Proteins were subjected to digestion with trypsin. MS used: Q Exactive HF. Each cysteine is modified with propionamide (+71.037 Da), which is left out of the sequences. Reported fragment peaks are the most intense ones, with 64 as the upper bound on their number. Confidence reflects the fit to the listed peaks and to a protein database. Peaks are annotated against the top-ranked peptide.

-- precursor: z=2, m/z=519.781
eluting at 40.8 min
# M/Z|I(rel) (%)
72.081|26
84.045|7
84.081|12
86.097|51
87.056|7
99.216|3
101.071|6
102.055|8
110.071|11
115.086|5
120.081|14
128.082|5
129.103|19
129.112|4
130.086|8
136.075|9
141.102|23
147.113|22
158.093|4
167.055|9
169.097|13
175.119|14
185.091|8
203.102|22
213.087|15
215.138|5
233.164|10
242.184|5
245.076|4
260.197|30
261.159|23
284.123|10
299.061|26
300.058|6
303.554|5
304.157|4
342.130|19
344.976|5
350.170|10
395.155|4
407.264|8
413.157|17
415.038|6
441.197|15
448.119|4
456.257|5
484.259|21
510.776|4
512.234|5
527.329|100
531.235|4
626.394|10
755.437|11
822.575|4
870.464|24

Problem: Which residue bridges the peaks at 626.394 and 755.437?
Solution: The spacing comes out at 129.043. That corresponds to glutamate (E), residue mass 129.043.

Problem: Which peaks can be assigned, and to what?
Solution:
mz,ion
527.329,y5
86.097,imm L/I
72.081,imm V
870.464,y8
141.102,a2
484.259,y9++
342.130,internal-PDE
213.087,internal-PD
441.197,internal-PDEV
175.119,y1
169.097,b2
755.437,y7
626.394,y6
284.123,b3
185.091,internal-PD-CO
102.055,imm E
84.045,imm E-H2O
512.234,b5
245.076,internal-DE
510.776,precursor-H2O++
158.093,y1-NH3
395.155,b4-H2O
129.112,imm R

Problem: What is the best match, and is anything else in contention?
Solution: {"APDEVPLAAR": "99%"}

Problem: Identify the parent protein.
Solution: Adenosine 3'-phospho 5'-phosphosulfate transporter 1 (SLC35B2, Q3ZBB0), residues 89 to 98.

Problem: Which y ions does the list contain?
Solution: y1, y5, y6, y7, y8 and y9.

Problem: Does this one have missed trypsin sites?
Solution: None were missed.